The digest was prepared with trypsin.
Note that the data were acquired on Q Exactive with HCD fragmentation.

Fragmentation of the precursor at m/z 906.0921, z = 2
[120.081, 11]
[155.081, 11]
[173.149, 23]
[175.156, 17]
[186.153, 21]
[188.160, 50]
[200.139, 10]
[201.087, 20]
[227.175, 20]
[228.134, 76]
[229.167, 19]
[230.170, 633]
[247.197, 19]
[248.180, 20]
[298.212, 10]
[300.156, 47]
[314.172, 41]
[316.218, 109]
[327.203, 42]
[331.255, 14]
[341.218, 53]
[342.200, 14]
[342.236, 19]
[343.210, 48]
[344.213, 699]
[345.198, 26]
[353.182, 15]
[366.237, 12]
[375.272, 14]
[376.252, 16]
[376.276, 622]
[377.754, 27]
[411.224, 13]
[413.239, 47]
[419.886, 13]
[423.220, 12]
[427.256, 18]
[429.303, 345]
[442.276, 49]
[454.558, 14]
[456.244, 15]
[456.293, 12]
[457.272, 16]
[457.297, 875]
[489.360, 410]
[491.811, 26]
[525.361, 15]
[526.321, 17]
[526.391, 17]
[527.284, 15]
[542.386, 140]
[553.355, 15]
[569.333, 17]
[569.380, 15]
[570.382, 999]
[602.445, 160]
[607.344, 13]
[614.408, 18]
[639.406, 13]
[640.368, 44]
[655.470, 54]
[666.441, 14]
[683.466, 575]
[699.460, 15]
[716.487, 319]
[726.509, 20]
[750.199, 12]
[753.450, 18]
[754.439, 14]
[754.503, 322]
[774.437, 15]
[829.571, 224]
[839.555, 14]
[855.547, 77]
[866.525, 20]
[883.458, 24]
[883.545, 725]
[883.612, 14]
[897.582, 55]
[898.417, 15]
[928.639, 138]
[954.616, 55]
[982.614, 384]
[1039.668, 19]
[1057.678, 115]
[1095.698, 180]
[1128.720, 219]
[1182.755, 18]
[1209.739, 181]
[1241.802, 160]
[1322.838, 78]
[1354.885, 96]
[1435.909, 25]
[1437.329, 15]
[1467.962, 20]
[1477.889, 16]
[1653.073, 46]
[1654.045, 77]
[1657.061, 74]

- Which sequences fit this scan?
  (+229.16)-NLLLAEVINIIK(+229.16), confident, 99%

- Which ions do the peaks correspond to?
  200.139 -> IN-CO internal, 201.087 -> AE internal, 227.175 -> LL internal, 228.134 -> IN internal, 230.170 -> cleaved tag, 298.212 -> LLA internal, 300.156 -> AEV internal, 314.172 -> LAE internal, 316.218 -> a1+, 327.203 -> VIN internal, 341.218 -> INI internal, 342.200 -> EVI internal, 344.213 -> b1+, 376.276 -> y1+, 413.239 -> LAEV internal, 427.256 -> LLAE internal, 429.303 -> a2+, 456.244 -> EVIN internal, 457.297 -> b2+, 489.360 -> y2+, 542.386 -> a3+, 553.355 -> b3-NH3+, 570.382 -> b3+, 602.445 -> y3+, 655.470 -> a4+, 666.441 -> b4-NH3+, 683.466 -> b4+, 699.460 -> y4-NH3+, 716.487 -> y4+, 726.509 -> a5+, 754.503 -> b5+, 829.571 -> y5+, 855.547 -> a6+, 866.525 -> b6-NH3+, 883.545 -> b6+, 897.582 -> precursor-NH3++, 928.639 -> y6+, 954.616 -> a7+, 982.614 -> b7+, 1039.668 -> y7-H2O+, 1057.678 -> y7+, 1095.698 -> b8+, 1128.720 -> y8+, 1209.739 -> b9+, 1241.802 -> y9+, 1354.885 -> y10+, 1435.909 -> b11+, 1467.962 -> y11+

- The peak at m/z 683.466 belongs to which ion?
  Ion b4+ is the peak at m/z 683.466: the first 4 residues (NLLL), charge 1+.